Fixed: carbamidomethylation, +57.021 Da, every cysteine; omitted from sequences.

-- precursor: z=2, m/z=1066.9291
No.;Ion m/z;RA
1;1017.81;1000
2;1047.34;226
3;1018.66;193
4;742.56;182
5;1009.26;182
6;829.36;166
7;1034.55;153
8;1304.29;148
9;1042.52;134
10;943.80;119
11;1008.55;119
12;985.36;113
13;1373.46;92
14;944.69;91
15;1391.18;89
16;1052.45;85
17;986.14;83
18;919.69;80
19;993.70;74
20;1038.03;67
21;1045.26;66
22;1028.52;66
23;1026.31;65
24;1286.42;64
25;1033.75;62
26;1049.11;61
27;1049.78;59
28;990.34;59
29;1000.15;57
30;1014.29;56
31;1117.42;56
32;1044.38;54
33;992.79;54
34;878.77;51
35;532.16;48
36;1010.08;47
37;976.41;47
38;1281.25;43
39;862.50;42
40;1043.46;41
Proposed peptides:
  [Acetyl]-ATADEFS[Phospho]DEDTSPIEEVR (leaning)
  [Acetyl]-AT[Phospho]ADEFSDEDTSPIEEVR (doubtful)
Peak assignments (first sequence):
532.16 → y4
742.56 → y6
829.36 → y7
1045.26 → y9
1304.29 → b11
1391.18 → b12
1028.52 → y9-NH3
990.34 → b9-H3PO4
1286.42 → b11-H2O
1373.46 → b12-H2O
1017.81 → precursor-H3PO4^2

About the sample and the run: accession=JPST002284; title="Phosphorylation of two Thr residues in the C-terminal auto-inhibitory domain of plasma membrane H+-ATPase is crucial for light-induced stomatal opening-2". Species sampled: Arabidopsis thaliana. Sample details: material: guard cell protoplasts; extract: phosphopeptide enrichment (HAMMOC titania). The proteins were cleaved with trypsin. The measurements were made on LTQ Orbitrap. MS2 resolution: low (0.5 m/z tolerance).